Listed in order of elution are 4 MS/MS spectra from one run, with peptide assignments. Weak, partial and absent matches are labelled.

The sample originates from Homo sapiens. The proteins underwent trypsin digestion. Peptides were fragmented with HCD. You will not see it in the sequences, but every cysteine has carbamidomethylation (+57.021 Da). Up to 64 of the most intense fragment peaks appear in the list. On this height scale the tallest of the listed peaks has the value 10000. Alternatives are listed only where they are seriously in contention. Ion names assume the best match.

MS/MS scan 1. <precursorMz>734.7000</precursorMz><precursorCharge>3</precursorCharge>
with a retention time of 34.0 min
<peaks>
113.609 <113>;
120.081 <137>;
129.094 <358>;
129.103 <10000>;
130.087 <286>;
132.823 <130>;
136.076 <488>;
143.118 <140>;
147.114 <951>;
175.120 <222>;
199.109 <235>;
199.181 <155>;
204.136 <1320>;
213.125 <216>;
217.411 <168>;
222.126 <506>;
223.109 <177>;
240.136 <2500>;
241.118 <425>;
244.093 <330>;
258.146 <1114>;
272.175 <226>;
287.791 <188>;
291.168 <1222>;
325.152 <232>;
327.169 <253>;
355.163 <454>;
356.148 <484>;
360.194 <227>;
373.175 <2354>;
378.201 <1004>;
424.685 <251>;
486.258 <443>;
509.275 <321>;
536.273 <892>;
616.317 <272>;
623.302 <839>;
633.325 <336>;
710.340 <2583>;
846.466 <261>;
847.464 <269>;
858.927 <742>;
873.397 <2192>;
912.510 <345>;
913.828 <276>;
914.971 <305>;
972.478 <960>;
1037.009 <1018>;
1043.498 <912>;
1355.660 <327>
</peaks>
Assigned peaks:
| m/z | ion |
|---|---|
| 147.114 | y1 |
| 204.136 | y2 |
| 291.168 | y3 |
| 378.201 | y4 |
| 536.273 | y6 |
| 623.302 | y7 |
| 710.340 | y8 |
| 873.397 | y9 |
| 1043.498 | y11 |
| 1355.660 | y14 |
| 914.971 | y18^2+ |
| 972.478 | y19^2+ |
| 1037.009 | y20^2+ |
| 258.146 | b2 |
| 373.175 | b3 |
| 486.258 | b4 |
| 633.325 | b5 |
| 846.466 | b7 |
| 129.103 | y1-18 |
| 130.087 | y1-17 |
| 360.194 | y4-18 |
| 240.136 | b2-18 |
| 241.118 | b2-17 |
| 355.163 | b3-18 |
| 356.148 | b3-17 |
| 120.081 | imm F |
| 136.076 | imm Y |
| 847.464 | b7 13C |
Leading candidate: KEDLFGRPSQGLYSSSASSGK selected as M+1
Estimated probability: 0.90
Formula: C94H149N27O34

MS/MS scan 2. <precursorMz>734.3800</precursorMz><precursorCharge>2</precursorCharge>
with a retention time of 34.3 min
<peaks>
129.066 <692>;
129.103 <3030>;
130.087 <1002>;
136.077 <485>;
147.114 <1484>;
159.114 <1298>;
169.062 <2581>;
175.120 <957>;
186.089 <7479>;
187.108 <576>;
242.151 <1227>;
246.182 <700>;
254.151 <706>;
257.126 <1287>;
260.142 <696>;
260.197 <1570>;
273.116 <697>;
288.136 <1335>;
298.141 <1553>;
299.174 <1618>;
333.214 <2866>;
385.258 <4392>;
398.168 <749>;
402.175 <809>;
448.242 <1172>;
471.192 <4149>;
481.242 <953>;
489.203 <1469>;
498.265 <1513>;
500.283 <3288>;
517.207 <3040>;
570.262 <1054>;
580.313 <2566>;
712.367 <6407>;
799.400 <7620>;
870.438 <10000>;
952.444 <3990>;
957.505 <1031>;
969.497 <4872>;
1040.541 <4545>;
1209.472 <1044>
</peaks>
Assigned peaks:
| m/z | ion |
|---|---|
| 175.120 | y1 |
| 385.258 | y3 |
| 500.283 | y4 |
| 712.367 | y6 |
| 799.400 | y7 |
| 870.438 | y8 |
| 969.497 | y9 |
| 1040.541 | y10 |
| 186.089 | b2 |
| 299.174 | b3 |
| 169.062 | b2-17 |
| 481.242 | b5-18 |
| 580.313 | b6-18 |
| 242.151 | internal-QI |
Leading candidate: GQIQ(+0.98)AVASPDDPIR
Estimated probability: 0.85
Alternatives: GQIQAVASPDDPIR selected as M+1, probability 0.15
Formula: C62H102N18O23

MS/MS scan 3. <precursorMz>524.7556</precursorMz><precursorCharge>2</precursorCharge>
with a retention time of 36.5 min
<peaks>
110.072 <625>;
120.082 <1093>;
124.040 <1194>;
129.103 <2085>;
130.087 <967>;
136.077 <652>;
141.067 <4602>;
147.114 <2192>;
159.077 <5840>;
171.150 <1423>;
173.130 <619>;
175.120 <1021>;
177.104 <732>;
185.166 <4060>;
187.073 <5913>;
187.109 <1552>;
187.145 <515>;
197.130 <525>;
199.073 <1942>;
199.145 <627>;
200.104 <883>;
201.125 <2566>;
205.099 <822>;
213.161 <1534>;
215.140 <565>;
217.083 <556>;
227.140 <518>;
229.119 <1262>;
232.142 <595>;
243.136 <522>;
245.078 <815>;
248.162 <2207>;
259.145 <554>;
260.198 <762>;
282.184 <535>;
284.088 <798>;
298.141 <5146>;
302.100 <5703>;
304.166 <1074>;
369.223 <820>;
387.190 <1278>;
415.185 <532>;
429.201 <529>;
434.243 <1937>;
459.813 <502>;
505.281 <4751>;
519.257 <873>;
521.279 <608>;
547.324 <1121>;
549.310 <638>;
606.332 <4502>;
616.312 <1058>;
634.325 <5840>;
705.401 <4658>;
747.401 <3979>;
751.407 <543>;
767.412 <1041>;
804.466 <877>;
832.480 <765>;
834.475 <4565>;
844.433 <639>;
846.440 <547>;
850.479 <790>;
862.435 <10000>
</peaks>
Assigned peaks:
| m/z | ion |
|---|---|
| 147.114 | y1 |
| 248.162 | y2 |
| 434.243 | y3 |
| 505.281 | y4 |
| 634.325 | y5 |
| 747.401 | y6 |
| 862.435 | y7 |
| 187.073 | b2 |
| 302.100 | b3 |
| 415.185 | b4 |
| 129.103 | y1-18 |
| 130.087 | y1-17 |
| 616.312 | y5-18 |
| 844.433 | y7-18 |
| 284.088 | b3-18 |
| 159.077 | a2 |
| 387.190 | a4 |
| 201.125 | internal-DL-28 |
| 215.140 | internal-LE-28 |
| 217.083 | internal-ED-28 |
| 229.119 | internal-DL |
| 243.136 | internal-LE |
| 245.078 | internal-ED |
| 429.201 | internal-DLEA |
Leading candidate: GEDLEAWTK
Estimated probability: 0.99
Formula: C46H69N11O17

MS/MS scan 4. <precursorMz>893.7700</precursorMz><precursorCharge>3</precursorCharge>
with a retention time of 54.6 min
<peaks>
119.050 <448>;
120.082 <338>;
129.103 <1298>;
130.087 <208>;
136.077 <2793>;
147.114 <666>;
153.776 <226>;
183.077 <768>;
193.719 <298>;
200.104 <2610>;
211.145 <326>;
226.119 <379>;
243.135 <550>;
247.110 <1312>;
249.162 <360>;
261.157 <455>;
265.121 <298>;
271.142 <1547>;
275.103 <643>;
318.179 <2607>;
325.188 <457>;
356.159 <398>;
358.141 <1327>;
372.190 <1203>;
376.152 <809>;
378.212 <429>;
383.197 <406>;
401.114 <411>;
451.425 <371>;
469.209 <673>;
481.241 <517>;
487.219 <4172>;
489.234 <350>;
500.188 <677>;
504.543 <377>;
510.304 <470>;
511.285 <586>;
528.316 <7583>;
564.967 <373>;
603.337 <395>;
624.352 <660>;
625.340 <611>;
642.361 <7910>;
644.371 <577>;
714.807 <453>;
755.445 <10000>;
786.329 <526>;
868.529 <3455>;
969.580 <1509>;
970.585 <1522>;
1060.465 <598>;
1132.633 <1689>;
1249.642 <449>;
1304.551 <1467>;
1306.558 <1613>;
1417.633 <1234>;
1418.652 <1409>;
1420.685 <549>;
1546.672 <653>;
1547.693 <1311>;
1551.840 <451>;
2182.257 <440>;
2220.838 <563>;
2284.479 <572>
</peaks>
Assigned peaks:
| m/z | ion |
|---|---|
| 147.114 | y1 |
| 261.157 | y2 |
| 318.179 | y3 |
| 528.316 | y5 |
| 642.361 | y6 |
| 755.445 | y7 |
| 868.529 | y8 |
| 969.580 | y9 |
| 1132.633 | y10 |
| 200.104 | b2 |
| 271.142 | b3 |
| 372.190 | b4 |
| 487.219 | b5 |
| 786.329 | b8 |
| 1304.551 | b13 |
| 1417.633 | b14 |
| 1546.672 | b15 |
| 129.103 | y1-18 |
| 130.087 | y1-17 |
| 511.285 | y5-17 |
| 625.340 | y6-17 |
| 183.077 | b2-17 |
| 469.209 | b5-18 |
| 211.145 | internal-PL |
| 243.135 | internal-IE |
| 247.110 | internal-YT-18 |
| 265.121 | internal-YT |
| 325.188 | internal-LNP |
| 356.159 | internal-SGPN |
| 136.077 | imm Y |
| 970.585 | y9 13C |
Leading candidate: AQATDPDSGPNSYIEYTLLNPLGNK selected as M+1
Estimated probability: 0.80
Alternatives: AQATDPDSGPN(+0.98)SYIEYTLLNPLGNK, probability 0.10